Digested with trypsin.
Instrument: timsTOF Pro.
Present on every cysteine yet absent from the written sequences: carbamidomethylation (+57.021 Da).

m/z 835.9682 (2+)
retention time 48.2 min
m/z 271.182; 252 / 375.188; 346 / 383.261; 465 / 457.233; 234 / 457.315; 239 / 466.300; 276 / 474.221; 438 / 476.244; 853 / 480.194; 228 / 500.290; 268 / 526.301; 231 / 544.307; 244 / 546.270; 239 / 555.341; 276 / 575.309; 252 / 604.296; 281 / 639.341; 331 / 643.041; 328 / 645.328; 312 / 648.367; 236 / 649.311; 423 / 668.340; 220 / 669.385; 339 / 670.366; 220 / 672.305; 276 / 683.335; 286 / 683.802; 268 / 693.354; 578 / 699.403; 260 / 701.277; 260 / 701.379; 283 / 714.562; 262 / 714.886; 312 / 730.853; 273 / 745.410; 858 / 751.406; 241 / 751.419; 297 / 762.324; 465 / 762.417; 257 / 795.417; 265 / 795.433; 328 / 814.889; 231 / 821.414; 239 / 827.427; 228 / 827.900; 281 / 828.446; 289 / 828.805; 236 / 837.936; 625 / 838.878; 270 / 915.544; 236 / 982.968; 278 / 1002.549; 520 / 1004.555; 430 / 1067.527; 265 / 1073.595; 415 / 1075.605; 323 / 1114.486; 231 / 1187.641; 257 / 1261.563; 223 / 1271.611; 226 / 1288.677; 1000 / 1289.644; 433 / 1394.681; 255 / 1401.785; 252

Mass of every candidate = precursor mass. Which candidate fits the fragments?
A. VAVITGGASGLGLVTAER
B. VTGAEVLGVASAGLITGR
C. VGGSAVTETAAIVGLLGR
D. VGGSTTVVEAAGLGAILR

A (VAVITGGASGLGLVTAER).

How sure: secure
Assigned peaks: 476.244 y4, 575.309 y5, 745.410 y7, 915.544 y9, 1002.549 y10, 1073.595 y11, 1187.641 y13, 1288.677 y14, 1401.785 y15, 701.379 y15^2, 383.261 b4, 669.385 b8, 466.300 b5-H2O, 795.433 b10-H2O